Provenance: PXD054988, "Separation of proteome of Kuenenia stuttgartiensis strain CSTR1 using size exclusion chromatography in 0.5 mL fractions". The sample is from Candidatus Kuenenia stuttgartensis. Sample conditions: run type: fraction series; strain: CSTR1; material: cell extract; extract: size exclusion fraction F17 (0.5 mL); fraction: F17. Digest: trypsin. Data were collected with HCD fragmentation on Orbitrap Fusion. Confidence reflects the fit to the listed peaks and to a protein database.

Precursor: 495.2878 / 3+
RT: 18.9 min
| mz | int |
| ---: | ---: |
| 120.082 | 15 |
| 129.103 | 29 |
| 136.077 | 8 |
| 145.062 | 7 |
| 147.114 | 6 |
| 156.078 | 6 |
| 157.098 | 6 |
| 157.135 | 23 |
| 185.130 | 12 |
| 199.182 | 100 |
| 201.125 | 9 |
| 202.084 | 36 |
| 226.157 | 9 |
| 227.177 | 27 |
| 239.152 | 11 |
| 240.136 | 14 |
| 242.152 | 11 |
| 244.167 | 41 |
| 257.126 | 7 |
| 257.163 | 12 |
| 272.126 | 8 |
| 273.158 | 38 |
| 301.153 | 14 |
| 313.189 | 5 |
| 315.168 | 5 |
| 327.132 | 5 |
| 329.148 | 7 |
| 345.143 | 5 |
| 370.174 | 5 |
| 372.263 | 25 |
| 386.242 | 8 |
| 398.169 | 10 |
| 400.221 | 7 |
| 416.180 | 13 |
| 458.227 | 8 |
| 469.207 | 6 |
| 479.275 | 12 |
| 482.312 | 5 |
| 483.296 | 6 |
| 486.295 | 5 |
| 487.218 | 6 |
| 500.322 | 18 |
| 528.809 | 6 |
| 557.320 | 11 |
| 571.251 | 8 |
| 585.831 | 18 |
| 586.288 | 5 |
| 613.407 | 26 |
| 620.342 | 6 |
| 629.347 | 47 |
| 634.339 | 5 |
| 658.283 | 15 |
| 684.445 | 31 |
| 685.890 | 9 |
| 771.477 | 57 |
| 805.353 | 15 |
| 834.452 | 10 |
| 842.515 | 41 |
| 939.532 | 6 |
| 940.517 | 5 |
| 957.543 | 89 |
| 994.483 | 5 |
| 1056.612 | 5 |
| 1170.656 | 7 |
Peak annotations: [(147.11, "y1"), (244.17, "y2"), (372.26, "y3"), (500.32, "y4"), (613.41, "y5"), (684.45, "y6"), (771.48, "y7"), (386.24, "y7++"), (842.52, "y8"), (957.54, "y9"), (479.28, "y9++"), (1056.61, "y10"), (528.81, "y10++"), (557.32, "y11++"), (1170.66, "y12"), (585.83, "y12++"), (629.35, "y13++"), (685.89, "y14++"), (227.18, "b2"), (129.10, "y1-H2O"), (226.16, "y2-H2O"), (482.31, "y4-H2O"), (483.30, "y4-NH3"), (242.15, "y4-NH3++"), (939.53, "y9-H2O"), (940.52, "y9-NH3"), (620.34, "y13-H2O++"), (199.18, "a2"), (145.06, "int. SG"), (157.10, "int. GV"), (157.14, "int. AL-CO"), (185.13, "int. AL"), (201.13, "int. LS"), (202.08, "int. SGG"), (257.16, "int. QK"), (272.13, "int. GVD"), (301.15, "int. SGGV"), (313.19, "int. ALQ"), (315.17, "int. LSGG"), (329.15, "int. GGVD"), (345.14, "int. DASA"), (400.22, "int. SALQ")]
Peptide: ILSGGVDASALQKPK
ID confidence: almost certain
Mass error: +0.7 ppm
Share of listed intensity explained: 79%
Bond coverage: 14 of 14
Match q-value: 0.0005
Source protein: Transcription termination factor Rho (rho, Q1PUV0)
Taxon: Kuenenia stuttgartiensis
Observed mass: 1482.842 Da
Residues the ladder does not order: none